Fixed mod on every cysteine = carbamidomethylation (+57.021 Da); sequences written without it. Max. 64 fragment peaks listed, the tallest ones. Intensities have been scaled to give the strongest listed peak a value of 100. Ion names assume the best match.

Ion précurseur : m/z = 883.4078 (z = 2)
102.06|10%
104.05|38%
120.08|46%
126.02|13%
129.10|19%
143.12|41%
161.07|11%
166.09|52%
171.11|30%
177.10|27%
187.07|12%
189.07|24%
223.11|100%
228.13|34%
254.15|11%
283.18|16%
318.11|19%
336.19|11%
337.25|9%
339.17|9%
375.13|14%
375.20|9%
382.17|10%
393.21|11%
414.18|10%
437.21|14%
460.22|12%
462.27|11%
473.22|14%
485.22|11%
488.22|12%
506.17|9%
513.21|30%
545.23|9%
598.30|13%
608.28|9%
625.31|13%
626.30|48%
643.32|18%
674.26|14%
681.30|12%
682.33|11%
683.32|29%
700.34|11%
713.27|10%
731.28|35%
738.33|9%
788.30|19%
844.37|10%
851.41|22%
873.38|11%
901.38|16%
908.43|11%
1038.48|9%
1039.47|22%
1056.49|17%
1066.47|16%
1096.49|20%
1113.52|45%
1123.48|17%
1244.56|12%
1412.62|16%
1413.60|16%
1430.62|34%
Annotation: 166.09 = y_1, 223.11 = y_2, 336.19 = y_3, 393.21 = y_4, 1066.47 = y_11, 1123.48 = y_12, 171.11 = b_2, 228.13 = b_3, 643.32 = b_7, 700.34 = b_8, 1056.49 = b_12, 1113.52 = b_13, 1244.56 = b_14, 1430.62 = b_16, 375.20 = y_4-H2O, 513.21 = b_6-NH3, 625.31 = b_7-H2O, 626.30 = b_7-NH3, 682.33 = b_8-H2O, 683.32 = b_8-NH3, 851.41 = b_10-NH3, 908.43 = b_11-NH3, 1038.48 = b_12-H2O, 1039.47 = b_12-NH3, 1096.49 = b_13-NH3, 1412.62 = b_16-H2O, 1413.60 = b_16-NH3, 143.12 = a_2, 161.07 = internal GM-CO, 187.07 = internal EG, 189.07 = internal GM, 318.11 = internal GME, 375.13 = internal GMEG, 414.18 = internal PAGMG, 102.06 = E immonium, 104.05 = M immonium, 120.08 = F immonium
Rank 1: GIGMGNLGPAGMGMEGIGF - 99%
Mods: none | Elemental formula: C75H120N20O23S3 | Precursor error: +0.7 ppm | Intensity explained: 71% | Bonds covered: 11 of 18 | Taxon: Mus musculus | Residues the ladder does not order: G1-I2, M4-L7, P9-M12

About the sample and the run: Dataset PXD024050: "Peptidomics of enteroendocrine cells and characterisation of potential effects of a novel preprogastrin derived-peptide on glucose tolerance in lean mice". The sample was taken from Mus musculus. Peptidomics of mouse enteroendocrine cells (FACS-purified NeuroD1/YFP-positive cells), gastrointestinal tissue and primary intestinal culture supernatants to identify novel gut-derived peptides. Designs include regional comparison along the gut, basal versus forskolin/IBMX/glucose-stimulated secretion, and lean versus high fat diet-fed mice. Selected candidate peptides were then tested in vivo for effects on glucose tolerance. No protease digestion was performed before the peptides were measured. For these measurements the instrument was Q Exactive.